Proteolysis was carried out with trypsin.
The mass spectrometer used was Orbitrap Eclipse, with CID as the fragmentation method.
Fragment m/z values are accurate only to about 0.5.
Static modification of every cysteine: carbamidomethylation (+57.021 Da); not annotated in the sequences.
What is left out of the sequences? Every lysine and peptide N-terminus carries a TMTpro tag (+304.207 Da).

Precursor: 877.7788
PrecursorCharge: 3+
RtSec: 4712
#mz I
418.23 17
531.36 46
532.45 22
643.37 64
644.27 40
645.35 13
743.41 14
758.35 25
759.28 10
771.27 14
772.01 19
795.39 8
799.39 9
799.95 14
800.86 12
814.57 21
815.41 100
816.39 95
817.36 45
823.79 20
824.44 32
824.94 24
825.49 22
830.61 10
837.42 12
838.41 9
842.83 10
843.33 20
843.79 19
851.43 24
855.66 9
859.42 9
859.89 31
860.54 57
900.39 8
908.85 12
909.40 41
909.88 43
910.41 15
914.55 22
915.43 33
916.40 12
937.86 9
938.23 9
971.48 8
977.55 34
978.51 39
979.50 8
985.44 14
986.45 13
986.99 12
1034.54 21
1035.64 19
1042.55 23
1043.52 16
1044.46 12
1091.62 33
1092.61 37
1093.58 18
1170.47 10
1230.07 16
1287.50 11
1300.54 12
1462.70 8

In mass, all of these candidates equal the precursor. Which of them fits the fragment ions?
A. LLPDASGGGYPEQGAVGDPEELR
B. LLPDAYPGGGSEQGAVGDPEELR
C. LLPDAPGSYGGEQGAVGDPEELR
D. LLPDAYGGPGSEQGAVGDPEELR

Select D (LLPDAYGGPGSEQGAVGDPEELR). Counting the matched b and y ions gives 13 for A, 13 for B, 13 for C and 17 for D.

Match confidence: almost certain, 99%
Peak identities:
- 418.23: b1
- 531.36: b2
- 643.37: y5
- 743.41: b4
- 758.35: y6
- 759.28: y6+i
- 771.27: y15^2
- 795.39: b13^2
- 799.39: y16^2
- 814.57: b5
- 815.41: y7
- 823.79: b14^2
- 859.89: b15^2
- 909.88: y18^2
- 914.55: y8
- 977.55: b6
- 985.44: y9
- 1034.54: b7 or b19-18^2
- 1042.55: y10
- 1091.62: b8